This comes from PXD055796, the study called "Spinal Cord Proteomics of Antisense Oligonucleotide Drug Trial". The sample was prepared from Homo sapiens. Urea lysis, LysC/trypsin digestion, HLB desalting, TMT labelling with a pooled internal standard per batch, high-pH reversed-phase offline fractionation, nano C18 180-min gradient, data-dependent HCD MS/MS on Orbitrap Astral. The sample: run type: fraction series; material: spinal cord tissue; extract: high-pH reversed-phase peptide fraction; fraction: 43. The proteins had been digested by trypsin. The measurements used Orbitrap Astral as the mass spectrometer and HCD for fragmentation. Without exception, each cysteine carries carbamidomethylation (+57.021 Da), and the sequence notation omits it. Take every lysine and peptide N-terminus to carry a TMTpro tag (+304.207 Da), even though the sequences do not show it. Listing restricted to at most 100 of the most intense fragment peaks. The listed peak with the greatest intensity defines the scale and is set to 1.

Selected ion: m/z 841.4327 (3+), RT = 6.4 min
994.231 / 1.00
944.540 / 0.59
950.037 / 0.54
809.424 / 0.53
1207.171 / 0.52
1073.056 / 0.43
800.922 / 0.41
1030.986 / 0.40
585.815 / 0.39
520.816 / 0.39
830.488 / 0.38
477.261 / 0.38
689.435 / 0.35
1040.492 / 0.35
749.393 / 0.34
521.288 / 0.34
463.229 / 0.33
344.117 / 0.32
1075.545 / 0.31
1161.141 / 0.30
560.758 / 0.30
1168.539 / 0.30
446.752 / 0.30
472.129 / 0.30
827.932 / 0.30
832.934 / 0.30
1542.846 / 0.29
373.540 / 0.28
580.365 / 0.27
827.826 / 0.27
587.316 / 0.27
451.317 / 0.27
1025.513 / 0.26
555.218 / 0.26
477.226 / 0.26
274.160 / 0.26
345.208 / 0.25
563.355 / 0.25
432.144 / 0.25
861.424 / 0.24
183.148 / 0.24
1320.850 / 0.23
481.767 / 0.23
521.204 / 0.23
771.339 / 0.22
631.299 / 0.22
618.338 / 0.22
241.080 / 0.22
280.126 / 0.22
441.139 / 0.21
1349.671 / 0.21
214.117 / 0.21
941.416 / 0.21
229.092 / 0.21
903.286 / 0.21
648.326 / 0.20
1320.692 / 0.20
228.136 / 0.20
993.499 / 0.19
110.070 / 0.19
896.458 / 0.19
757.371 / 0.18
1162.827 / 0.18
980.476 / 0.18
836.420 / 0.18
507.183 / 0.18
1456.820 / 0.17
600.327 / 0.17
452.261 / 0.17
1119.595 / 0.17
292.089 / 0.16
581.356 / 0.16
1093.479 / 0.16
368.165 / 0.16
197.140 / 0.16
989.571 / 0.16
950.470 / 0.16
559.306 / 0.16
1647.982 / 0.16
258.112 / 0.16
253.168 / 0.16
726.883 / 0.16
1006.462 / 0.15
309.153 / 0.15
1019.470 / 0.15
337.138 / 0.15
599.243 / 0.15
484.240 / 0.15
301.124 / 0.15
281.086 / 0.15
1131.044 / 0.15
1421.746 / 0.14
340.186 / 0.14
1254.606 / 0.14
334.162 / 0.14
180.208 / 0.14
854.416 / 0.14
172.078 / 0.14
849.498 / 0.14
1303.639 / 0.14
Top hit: SEPVINNDNPLESNDEK
P(correct): 90%
Modified residues: only the fixed ones
Formula: C94[13C]14H174N24[15N]4O40
Monoisotopic mass: 2521.2793 Da
Mass error: -1.2 ppm
Intensity explained: 14%
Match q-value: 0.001
Protein: Nuclear autoantigen Sp-100 (SP100, P23497)
Location: 350-366
Protein's organism: Homo sapiens
Precursor neutral mass: 2521.276 Da
Peak annotations: 944.540 -> b6 | 809.424 -> y4 | 830.488 -> b5 | 521.288 -> b2 | 580.365 -> y2 | 451.317 -> y1 | 1025.513 -> y6 | 618.338 -> b3 | 1349.671 -> y9 | 896.458 -> y5 | 600.327 -> b3-18